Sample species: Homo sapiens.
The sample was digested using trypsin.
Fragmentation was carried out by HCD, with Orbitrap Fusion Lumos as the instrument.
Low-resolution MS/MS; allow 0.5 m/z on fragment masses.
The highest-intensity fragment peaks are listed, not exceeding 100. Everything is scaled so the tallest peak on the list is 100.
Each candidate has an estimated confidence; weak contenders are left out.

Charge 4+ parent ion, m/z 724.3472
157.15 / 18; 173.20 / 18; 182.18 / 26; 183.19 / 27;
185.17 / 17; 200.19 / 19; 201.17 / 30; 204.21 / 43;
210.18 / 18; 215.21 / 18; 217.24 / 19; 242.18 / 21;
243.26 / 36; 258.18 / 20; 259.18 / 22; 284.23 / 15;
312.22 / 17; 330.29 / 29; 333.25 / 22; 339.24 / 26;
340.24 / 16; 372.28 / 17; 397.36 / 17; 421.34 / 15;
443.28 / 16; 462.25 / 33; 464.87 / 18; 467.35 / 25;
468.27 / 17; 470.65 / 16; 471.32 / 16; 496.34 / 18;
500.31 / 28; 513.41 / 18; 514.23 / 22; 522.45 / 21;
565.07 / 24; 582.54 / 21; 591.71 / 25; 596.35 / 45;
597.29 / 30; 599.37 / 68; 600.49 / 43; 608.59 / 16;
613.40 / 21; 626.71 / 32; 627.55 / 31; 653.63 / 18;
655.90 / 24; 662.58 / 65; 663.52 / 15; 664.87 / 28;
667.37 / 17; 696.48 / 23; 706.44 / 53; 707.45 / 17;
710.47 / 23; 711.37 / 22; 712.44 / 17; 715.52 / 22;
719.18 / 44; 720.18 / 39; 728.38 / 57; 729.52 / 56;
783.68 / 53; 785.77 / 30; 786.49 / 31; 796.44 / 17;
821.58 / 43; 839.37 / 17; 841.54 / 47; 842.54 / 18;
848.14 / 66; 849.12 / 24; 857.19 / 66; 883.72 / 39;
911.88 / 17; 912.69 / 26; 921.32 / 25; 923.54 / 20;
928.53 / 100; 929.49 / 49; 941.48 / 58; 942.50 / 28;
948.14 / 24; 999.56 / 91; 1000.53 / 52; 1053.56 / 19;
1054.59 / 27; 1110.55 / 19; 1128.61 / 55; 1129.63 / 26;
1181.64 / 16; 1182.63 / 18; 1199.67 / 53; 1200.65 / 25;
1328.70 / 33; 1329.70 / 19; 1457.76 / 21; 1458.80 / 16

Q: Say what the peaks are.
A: a2 at 183.19, y2 at 204.21, a3 at 312.22, y3 at 333.25, y7 2+ at 421.34, y4 at 462.25, y8 2+ at 464.87, b8 2+ at 471.32, y9 2+ at 500.31, y10 2+ at 565.07, y5 at 599.37, y12 2+ at 664.87, b13-H2O 2+ or y6-H2O at 710.47, y6 at 728.38, y14 2+ at 785.77, y15 2+ at 821.58, y7 at 841.54, y7 isotope at 842.54, y16 2+ at 857.19, y17 2+ at 921.32, y8 at 928.53, y8 isotope at 929.49, b8 at 941.48, b8 isotope at 942.50, y9 at 999.56, y9 isotope at 1000.53, b9 at 1054.59, y10-H2O at 1110.55, y10 at 1128.61, y10 isotope at 1129.63, y11-H2O at 1181.64, b10 at 1182.63, y11 at 1199.67, y11 isotope at 1200.65, y12 at 1328.70, y12 isotope at 1329.70, y13 at 1457.76, y13 isotope at 1458.80

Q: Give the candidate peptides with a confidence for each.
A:
#1 (-17.03)-QVEQEKSELQAALEEAEASLEHEEGK: very high

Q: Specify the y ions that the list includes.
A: y2, y3, y4, y5, y6, y7, y8, y9, y10, y11, y12, y13, y14, y15, y16 and y17.

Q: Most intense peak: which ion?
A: The ion observed at m/z 928.53 is y8. It represents the last 8 residues (SLEHEEGK), charge 1+.

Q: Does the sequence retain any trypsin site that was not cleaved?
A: The chain stayed uncut after K6, which makes 1.

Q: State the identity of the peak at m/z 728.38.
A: m/z 728.38 is identified as y6, representing the last 6 residues (EHEEGK), charge 1+.